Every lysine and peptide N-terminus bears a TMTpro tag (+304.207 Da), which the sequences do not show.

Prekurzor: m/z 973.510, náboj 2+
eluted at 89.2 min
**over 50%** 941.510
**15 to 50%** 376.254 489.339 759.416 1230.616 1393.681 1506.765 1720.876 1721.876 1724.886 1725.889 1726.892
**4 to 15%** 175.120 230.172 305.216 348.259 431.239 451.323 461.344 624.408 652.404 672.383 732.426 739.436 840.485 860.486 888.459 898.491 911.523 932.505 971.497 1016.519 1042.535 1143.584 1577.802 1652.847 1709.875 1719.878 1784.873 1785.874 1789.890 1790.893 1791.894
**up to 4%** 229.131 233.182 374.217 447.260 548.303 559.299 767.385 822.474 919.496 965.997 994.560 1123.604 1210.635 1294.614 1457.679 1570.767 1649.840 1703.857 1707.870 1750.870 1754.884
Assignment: ALYSTAM[+15.9949]ESIQGGAAR
Posterior probability: 0.99
Calculated mass: 1944.9900 Da; Explained intensity: 55%; Bonds covered: 13 of 15; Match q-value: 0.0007; Protein's organism: Mus musculus; Observed mass: 1945.005 Da
Annotation:
* 175.120 = y(1)
* 229.131 = y(2)-NH3
* 305.216 = whole tag
* 348.259 = a(1)
* 374.217 = y(4)
* 376.254 = b(1)
* 431.239 = y(5)
* 461.344 = a(2)
* 489.339 = b(2)
* 559.299 = y(6)
* 624.408 = a(3)
* 652.404 = b(3)
* 672.383 = y(7)
* 739.436 = b(4)
* 759.416 = y(8)
* 822.474 = b(5)-H2O
* 840.485 = b(5)
* 888.459 = y(9)
* 911.523 = b(6)
* 941.510 = precursor-CH4SO²⁺
* 971.497 = y(10)-CH4SO
* 994.560 = b(7)-CH4SO
* 1042.535 = y(11)-CH4SO
* 1123.604 = b(8)-CH4SO
* 1143.584 = y(12)-CH4SO
* 1210.635 = b(9)-CH4SO
* 1230.616 = y(13)-CH4SO
* 1294.614 = y(13)
* 1393.681 = y(14)-CH4SO
* 1457.679 = y(14)
* 1506.765 = y(15)-CH4SO
* 1570.767 = y(15)
* 1754.884 = b(15)-NH3

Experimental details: Taxonomy: Mus musculus. Proteins were cut into peptides with trypsin. Tandem mass spectra were obtained on Orbitrap Exploris 480 by means of HCD fragmentation.